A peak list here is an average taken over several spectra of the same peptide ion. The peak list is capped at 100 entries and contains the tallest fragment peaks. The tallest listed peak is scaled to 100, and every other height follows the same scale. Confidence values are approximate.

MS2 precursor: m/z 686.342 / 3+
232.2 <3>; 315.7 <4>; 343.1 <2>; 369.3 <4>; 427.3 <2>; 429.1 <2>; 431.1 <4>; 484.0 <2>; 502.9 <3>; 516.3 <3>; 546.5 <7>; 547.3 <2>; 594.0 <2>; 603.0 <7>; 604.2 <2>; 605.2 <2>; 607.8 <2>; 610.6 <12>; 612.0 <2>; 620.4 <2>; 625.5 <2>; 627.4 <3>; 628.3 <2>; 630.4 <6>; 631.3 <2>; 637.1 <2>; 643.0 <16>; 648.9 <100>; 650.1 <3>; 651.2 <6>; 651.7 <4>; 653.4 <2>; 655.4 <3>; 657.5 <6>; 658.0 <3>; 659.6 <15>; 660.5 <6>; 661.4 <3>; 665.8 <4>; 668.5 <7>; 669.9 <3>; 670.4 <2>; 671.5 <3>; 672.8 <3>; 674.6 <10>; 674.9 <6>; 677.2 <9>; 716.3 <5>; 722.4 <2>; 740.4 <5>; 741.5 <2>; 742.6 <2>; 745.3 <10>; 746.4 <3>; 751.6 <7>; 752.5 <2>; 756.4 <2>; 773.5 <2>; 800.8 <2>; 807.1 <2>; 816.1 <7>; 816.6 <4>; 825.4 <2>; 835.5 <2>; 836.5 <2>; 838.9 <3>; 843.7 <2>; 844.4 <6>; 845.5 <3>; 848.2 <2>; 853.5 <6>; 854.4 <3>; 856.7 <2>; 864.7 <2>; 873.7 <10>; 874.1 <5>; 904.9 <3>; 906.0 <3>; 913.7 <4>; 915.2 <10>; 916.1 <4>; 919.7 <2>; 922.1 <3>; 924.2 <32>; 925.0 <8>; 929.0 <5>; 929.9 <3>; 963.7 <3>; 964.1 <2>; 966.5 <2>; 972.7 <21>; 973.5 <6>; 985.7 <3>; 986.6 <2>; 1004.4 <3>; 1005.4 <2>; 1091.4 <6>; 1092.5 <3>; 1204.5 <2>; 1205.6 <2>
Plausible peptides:
  IPTDEAIILSC(+57.02)VDNFHGR: very high
PTMs: carbamidomethylation on C11; Calculated mass: 2056.0048 Da; Intensity explained: 55%; Source protein: Ornithine aminotransferase car2 (car2, Q9P7L5); Protein's organism: Schizosaccharomyces pombe
Annotated peaks: 232.2 y2; 369.3 y3; 516.3 y4; 630.4 y5; 745.3 y6; 844.4 y7; 1004.4 y8; 1091.4 y9; 1204.5 y10; 659.6 y11++; 816.1 y14++; 873.7 y15++; 924.2 y16++; 972.7 y17++; 648.9 y17+++; 427.3 b4; 627.4 b6; 740.4 b7; 853.5 b8; 966.5 b9; 915.2 y16-H2O++; 835.5 b8-H2O; 643.0 y17-H2O+++ or y17-NH3+++; 628.3 b6 iso1; 631.3 y5 iso1; 741.5 b7 iso1; 746.4 y6 iso1; 845.5 y7 iso1; 854.4 b8 iso1; 1005.4 y8 iso1; 1092.5 y9 iso1; 1205.6 y10 iso1

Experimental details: Species of origin: Schizosaccharomyces pombe. Fragmentation by CID. Fragments were measured at unit resolution, so match them within 0.5 m/z.